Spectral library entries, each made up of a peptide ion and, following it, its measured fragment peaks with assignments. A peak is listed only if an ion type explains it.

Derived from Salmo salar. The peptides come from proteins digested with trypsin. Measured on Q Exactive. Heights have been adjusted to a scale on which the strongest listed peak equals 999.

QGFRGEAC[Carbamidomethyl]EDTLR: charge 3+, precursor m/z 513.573
157.108 56 y1-H2O
158.092 165 a2
168.076 66 b2-H2O
175.119 928 y1
271.176 59 y2-NH3
288.202 155 y2
329.158 166 b6-H2O 2+
364.679 59 b7-H2O 2+
371.233 47 y3-H2O
389.249 853 y3
397.177 154 y6 2+
444.693 80 b8-H2O 2+
472.227 277 b4-NH3
504.279 705 y4
507.567 992 prec-H2O 3+
529.250 278 b5-NH3
566.724 257 b10-H2O 2+
615.318 291 y5-H2O
633.316 600 y5
658.291 999 b6-NH3
705.820 406 y12 2+
729.333 640 b7-NH3
746.355 167 b7
793.351 418 y6
864.399 88 y7
889.362 145 b8-NH3
Posterior probability: 0.99

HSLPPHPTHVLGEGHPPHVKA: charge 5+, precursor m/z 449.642
167.093 151 GH-CO internal
195.088 191 GH internal
201.123 155 y2-NH3
207.124 138 PH-CO internal
218.150 410 y2
225.097 538 b2
235.118 531 PH internal
320.172 88 b3-H2O
324.692 330 y6 2+
332.171 206 PPH internal
335.177 274 b6 2+
338.182 509 b3
381.150 140 GEGH internal
425.222 187 b8-H2O 2+
431.237 280 PPHV internal
435.236 346 b4
493.751 372 b9-H2O 2+
502.754 416 b9 2+
514.765 234 y10 2+
532.287 223 b5
551.333 288 y5
559.335 315 PPHVK internal
648.381 999 y6
669.345 185 b6
849.425 140 b8-H2O
Posterior probability: 0.99